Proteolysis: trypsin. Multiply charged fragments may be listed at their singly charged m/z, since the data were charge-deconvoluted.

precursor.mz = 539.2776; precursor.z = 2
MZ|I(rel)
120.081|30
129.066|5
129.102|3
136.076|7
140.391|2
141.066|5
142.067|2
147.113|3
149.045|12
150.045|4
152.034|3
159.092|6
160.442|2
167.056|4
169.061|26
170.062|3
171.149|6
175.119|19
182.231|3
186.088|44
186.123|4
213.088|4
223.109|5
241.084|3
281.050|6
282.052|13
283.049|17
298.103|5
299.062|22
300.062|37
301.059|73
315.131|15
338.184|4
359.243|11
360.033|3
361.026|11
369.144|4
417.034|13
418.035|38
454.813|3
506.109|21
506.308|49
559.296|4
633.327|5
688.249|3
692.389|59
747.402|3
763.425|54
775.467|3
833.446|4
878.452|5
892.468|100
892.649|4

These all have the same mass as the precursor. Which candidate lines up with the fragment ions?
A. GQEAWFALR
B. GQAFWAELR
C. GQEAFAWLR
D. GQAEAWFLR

A = GQEAWFALR. Compare the matched b and y ions: 8 for A, 3 for B, 6 for C and 4 for D.

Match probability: 0.99
Peaks accounted for: 892.468 is y(7), 692.389 is y(5), 763.425 is y(6), 506.308 is y(4), 186.088 is b(2), 120.081 is immonium F, 169.061 is b(2)-17, 175.119 is y(1), 315.131 is b(3), 359.243 is y(3), 159.092 is immonium W, 298.103 is b(3)-17, 369.144 is b(4)-17, 338.184 is y(5)-17^2+